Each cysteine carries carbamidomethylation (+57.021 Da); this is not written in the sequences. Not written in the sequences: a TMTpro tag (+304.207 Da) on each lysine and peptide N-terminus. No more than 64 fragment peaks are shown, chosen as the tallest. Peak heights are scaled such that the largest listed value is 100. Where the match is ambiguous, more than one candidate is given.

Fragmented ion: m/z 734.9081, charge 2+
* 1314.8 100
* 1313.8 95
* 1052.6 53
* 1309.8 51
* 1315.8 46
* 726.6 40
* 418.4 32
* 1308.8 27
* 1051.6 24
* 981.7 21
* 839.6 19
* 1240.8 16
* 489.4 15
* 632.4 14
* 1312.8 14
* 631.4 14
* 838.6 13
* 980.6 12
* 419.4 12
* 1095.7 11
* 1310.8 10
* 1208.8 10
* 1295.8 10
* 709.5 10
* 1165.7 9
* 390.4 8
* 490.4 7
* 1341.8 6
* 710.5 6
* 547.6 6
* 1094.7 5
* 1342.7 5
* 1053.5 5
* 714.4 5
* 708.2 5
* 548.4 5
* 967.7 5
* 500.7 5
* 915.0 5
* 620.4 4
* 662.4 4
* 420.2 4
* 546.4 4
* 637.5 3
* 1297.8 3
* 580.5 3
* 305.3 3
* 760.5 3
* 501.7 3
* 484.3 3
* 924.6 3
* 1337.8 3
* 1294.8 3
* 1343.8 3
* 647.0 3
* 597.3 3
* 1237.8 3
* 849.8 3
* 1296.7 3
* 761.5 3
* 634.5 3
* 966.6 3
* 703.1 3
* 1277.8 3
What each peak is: 631.4: y5+; 760.5: y6+; 980.6: y8+; 1051.6: y9+; 418.4: b1+; 489.4: b2+; 546.4: b3+; 709.5: b4+; 838.6: b5+; 966.6: b6+; 1094.7: b7+; 1294.8: b9+; 1277.8: b9-NH3+; 390.4: a1+; 419.4: b1+ isotope
Peptide: LAGYEQQISR
Match probability: 99%
Modifications: only the fixed ones
Formula: C58[13C]7H106N16[15N]2O20
Bonds covered: 8 of 9
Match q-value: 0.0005
Protein: ABC transporter substrate-binding protein (DEJ46_18220, A0A5P2AXB4)
Location: 170-179
Protein's organism: Streptomyces venezuelae
Observed mass: 1467.802 Da

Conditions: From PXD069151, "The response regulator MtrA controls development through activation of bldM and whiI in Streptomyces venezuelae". The sample was obtained from Streptomyces venezuelae. Protein digestion was performed with trypsin. MS2 spectra: CID, acquired on Orbitrap Eclipse. Fragments were measured at unit resolution, so match them within 0.5 m/z.